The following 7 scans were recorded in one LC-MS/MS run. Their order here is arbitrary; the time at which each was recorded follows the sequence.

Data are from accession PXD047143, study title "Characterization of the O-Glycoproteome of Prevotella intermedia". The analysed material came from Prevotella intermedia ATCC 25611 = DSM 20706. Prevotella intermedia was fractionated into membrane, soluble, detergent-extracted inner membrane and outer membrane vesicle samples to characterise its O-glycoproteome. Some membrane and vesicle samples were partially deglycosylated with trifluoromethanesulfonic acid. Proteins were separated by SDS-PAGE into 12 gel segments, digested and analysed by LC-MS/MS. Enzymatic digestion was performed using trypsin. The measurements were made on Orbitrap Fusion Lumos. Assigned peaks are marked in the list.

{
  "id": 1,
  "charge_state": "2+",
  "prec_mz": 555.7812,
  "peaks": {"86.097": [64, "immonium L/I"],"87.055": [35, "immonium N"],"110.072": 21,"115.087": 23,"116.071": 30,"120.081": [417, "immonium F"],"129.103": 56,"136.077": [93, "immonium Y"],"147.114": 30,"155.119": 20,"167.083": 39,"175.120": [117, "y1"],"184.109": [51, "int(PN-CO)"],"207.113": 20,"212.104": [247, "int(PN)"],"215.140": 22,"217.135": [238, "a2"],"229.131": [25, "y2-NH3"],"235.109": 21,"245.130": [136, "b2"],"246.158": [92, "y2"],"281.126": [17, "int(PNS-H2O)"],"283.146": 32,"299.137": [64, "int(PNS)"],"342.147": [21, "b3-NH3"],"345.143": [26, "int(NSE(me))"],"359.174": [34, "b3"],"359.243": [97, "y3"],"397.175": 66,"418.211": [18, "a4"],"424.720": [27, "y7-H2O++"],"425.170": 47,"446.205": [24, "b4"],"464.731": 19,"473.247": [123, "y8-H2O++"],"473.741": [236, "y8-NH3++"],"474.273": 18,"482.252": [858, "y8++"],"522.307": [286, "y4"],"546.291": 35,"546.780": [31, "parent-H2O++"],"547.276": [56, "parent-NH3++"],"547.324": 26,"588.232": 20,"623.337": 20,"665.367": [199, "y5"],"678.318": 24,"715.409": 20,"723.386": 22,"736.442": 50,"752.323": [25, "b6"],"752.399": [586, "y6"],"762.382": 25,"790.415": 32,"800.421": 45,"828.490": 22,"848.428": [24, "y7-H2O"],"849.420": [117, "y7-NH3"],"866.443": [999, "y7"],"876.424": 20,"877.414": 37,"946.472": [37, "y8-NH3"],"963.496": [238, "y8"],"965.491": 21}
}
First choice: FPNSE(me)YIAR
Match confidence: 90%
Retention time: 33.1 min

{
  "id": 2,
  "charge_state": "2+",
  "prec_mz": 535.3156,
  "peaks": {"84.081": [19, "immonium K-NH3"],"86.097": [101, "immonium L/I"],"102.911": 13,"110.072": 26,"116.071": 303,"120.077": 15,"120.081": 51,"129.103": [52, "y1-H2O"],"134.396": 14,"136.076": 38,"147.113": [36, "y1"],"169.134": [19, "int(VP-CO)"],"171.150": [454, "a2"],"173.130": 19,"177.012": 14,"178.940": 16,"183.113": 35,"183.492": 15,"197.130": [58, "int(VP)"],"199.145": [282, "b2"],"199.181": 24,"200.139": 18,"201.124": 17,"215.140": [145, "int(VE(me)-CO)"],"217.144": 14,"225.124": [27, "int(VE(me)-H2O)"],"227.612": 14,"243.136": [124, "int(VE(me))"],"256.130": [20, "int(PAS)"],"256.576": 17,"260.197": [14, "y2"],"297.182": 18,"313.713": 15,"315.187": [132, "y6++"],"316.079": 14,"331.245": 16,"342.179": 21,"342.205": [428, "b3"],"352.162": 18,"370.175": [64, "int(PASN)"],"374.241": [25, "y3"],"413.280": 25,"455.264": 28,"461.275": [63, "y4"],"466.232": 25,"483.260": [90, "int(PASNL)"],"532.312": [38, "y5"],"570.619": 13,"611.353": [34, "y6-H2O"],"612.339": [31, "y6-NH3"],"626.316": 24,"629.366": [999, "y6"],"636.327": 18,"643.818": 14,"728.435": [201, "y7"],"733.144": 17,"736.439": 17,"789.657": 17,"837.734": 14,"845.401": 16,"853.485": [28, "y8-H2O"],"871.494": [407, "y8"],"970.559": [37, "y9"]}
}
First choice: VVE(me)VPASNLK
Match confidence: 90%
Retention time: 31.2 min

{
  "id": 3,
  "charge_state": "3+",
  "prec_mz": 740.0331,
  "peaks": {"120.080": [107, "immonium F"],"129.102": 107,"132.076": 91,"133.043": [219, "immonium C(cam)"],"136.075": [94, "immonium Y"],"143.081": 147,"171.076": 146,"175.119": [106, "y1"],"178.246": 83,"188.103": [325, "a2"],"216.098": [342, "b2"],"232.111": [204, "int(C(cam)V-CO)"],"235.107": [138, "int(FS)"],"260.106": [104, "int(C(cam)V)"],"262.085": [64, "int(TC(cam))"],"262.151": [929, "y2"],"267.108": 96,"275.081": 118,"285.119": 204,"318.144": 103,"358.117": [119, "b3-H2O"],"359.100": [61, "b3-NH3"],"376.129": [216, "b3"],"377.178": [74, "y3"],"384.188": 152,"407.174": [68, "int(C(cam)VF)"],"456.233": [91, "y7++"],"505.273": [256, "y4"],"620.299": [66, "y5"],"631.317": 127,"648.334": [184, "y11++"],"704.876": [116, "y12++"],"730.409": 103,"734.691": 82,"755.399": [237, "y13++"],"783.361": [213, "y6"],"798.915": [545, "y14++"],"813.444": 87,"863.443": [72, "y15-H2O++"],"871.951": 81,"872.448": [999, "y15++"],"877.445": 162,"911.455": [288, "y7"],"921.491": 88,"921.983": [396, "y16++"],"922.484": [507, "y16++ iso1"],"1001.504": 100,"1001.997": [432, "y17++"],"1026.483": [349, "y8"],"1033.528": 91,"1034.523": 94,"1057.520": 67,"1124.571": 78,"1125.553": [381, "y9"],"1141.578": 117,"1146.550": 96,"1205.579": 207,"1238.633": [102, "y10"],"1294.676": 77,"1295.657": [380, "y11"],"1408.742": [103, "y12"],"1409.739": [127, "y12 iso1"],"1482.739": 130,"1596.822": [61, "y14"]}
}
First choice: NTC(cam)VFSTLGIVN(deam)KYDKDSR
Match confidence: 99%
Retention time: 39.4 min

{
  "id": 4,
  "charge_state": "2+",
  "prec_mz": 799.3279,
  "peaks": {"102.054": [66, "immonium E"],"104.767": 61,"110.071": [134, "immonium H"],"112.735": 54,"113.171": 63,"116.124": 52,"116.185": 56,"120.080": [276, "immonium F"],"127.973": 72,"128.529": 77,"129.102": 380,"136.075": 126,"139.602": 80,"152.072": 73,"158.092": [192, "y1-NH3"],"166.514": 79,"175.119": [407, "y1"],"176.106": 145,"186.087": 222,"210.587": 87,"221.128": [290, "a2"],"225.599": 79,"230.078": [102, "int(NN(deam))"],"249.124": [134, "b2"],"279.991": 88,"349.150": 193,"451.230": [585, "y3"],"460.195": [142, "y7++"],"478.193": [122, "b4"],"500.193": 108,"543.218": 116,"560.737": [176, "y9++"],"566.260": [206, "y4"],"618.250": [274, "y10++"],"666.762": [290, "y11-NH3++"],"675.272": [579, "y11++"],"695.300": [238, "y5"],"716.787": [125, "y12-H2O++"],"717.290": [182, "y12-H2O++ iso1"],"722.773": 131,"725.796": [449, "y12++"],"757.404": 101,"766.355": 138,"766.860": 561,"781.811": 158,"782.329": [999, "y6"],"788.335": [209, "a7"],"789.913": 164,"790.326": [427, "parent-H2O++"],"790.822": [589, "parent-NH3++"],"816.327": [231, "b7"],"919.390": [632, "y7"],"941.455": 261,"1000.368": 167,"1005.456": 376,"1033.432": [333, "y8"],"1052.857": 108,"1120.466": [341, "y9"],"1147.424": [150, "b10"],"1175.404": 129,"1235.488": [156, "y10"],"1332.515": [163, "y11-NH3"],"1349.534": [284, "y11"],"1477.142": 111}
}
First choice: FTNN(deam)SNHSEDFER
Match confidence: 99%
Retention time: 23.0 min

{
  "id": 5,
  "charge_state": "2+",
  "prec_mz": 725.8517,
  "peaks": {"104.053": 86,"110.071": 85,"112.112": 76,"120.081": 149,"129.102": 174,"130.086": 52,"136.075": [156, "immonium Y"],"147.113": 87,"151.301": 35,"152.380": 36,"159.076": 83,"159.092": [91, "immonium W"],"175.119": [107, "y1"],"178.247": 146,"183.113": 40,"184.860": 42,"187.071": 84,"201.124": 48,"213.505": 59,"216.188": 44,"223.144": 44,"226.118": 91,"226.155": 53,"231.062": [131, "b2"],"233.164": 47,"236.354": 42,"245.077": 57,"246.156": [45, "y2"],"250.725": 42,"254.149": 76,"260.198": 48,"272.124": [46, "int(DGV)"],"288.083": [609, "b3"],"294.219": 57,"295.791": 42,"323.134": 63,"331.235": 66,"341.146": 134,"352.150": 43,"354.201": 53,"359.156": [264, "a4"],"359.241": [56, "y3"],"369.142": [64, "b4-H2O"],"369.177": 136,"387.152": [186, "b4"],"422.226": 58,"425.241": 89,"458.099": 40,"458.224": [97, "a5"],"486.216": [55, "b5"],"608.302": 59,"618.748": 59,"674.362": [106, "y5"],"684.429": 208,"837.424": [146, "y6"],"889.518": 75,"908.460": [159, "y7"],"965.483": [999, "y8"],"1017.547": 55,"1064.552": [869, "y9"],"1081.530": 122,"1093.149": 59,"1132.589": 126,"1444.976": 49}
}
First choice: N(deam)DGVVGAYWEIAR
Match confidence: 98%
Retention time: 51.7 min

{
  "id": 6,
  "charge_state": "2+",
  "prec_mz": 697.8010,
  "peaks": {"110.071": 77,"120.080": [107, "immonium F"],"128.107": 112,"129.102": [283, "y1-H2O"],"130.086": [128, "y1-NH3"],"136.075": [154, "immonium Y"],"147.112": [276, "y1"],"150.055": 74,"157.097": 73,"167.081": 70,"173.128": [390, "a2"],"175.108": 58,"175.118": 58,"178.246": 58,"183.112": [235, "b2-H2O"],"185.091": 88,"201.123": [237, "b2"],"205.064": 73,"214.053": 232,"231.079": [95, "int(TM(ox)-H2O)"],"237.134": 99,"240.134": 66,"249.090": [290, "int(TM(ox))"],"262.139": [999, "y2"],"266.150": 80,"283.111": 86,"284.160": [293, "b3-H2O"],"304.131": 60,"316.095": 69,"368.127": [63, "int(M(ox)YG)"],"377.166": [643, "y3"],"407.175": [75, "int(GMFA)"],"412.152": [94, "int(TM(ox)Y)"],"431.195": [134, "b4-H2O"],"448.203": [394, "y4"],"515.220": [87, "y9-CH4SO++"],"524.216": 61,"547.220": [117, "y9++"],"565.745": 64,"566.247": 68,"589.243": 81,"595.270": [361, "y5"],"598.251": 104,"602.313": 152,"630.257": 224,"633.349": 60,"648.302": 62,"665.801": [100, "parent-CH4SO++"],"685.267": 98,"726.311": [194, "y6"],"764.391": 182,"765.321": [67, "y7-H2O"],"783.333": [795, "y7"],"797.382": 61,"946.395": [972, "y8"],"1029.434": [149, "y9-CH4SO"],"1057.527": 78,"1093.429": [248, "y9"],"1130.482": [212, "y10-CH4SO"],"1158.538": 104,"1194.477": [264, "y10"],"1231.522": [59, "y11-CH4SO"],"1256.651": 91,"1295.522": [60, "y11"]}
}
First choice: VTTM(ox)YGMFAN(deam)DK
Match confidence: 99%
Retention time: 35.3 min

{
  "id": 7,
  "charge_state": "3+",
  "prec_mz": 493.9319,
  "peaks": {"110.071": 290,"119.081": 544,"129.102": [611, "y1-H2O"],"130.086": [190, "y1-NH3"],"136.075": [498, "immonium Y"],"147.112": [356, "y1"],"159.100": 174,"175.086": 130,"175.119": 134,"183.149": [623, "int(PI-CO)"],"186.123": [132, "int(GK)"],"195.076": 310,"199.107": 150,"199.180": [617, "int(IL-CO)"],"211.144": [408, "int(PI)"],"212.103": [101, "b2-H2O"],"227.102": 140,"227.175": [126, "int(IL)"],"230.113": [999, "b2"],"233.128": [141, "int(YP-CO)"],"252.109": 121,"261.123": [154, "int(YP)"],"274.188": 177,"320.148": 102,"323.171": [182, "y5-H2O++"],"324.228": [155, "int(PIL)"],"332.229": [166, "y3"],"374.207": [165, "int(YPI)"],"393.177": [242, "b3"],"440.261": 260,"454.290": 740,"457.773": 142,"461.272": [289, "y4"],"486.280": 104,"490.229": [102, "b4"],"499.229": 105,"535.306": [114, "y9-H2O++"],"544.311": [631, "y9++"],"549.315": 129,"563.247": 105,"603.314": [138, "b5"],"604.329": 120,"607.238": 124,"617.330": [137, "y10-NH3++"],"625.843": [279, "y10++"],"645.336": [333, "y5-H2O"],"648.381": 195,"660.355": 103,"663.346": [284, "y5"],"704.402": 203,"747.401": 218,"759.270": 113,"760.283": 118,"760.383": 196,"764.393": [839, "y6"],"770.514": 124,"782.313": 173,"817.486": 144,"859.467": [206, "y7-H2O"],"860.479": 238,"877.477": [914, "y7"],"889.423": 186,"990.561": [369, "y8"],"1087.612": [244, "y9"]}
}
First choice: TQYPILTW(ox)EGKK
Match confidence: 90%
Retention time: 30.0 min